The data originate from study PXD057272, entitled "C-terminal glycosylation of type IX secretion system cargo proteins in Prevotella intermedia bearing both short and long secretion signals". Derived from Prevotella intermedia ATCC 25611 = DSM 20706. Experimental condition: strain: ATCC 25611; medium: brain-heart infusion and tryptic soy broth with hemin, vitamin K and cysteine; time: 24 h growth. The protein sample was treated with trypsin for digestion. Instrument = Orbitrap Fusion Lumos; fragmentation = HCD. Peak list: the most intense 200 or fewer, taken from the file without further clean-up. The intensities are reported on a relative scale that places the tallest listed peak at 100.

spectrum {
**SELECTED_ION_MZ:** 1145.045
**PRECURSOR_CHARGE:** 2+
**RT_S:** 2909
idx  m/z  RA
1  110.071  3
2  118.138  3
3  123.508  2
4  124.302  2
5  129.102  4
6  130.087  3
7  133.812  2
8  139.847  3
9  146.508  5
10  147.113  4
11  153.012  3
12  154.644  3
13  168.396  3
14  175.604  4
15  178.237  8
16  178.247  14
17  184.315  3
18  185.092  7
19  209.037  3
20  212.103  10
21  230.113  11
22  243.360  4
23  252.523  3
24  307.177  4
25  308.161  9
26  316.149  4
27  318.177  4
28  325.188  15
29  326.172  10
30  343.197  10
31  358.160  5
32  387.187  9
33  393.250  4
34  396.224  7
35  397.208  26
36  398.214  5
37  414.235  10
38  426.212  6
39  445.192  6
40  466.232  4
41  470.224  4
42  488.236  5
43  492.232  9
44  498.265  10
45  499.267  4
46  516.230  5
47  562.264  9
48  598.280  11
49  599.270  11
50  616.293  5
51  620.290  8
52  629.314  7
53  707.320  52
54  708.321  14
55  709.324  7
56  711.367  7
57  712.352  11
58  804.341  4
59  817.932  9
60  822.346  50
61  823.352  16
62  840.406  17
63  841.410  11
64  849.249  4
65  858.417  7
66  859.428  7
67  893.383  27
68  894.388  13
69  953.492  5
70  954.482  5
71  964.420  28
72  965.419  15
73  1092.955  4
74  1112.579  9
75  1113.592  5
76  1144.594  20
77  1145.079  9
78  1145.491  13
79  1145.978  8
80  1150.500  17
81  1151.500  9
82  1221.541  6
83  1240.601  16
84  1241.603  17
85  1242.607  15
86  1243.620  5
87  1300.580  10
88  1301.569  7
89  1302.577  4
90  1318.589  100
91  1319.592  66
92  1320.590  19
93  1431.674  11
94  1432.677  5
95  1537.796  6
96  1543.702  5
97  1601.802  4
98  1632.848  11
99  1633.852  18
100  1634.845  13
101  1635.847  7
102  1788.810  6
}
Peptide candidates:
- QTLASDIEIPAWAAN(+0.98)SQSEEK | very strong
Formula: C98H153N25O38
Monoisotopic mass: 2288.0808 Da
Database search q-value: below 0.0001
Observed mass: 2288.075 Da
Residues whose order the peaks leave open: Q1-T2, S5-D6, I7-E8, S18-E20
Peak labels:
1318.59	y12
1319.59	y12 iso1
707.32	y6
822.35	y7
964.42	y9
893.38	y8
397.21	b4-17
1320.59	y12 iso2
840.41	b8-18
1150.50	y10
823.35	y7 iso1
325.19	b3-18
965.42	y9 iso1
708.32	y6 iso1
894.39	y8 iso1
841.41	b8-18 iso1
1431.67	y13
230.11	b2
598.28	b6-18
599.27	b6-17
712.35	b7-17
326.17	b3-17
1300.58	y12-18
343.20	b3
414.24	b4
212.10	b2-18
387.19	y3-18
1151.50	y10 iso1
492.23	y4
620.29	y5
859.43	b8 iso1
709.32	y6 iso2
858.42	b8
711.37	b7-18
396.22	b4-18
445.19	SDIE internal
1221.54	y11
426.21	PAWA internal
1432.68	y13 iso1
953.49	b9-18
398.21	b4-17 iso1
358.16	DIE internal
616.29	b6
954.48	b9-17
1543.70	y14-17
147.11	y1
316.15	SDI internal
804.34	y7-18
129.10	y1-18
130.09	y1-17